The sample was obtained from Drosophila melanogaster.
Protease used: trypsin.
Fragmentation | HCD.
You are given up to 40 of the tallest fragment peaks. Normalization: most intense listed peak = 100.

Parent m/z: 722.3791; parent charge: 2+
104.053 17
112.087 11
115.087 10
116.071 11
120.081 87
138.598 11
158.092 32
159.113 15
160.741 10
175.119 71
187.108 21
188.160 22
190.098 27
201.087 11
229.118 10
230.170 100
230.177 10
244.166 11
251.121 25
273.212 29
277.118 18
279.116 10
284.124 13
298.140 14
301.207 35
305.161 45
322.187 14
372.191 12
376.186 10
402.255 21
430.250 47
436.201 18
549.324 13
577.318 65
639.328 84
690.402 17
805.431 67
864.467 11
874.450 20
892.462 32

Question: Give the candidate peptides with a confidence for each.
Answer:
#1 [TMT6plex]-AEFLDSVMFR (very strong, 99%)

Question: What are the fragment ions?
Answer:
  230.170 intact tag
  120.081 Imm-F
  639.328 y5
  175.119 y1
  805.431 b5
  577.318 b3
  430.250 b2
  305.161 y2-17
  301.207 b1
  892.462 b6
  158.092 y1-17
  273.212 a1
  251.121 int MF-28
  402.255 a2
  187.108 int SV
  874.450 b6-18
  436.201 y3-17
  277.118 int EF
  104.053 Imm-M
  690.402 b4
  159.113 int SV-28
  322.187 y2
  549.324 a3
  864.467 a6
  112.087 Imm-R-17
  376.186 int FLD
  229.118 int LD
  279.116 int MF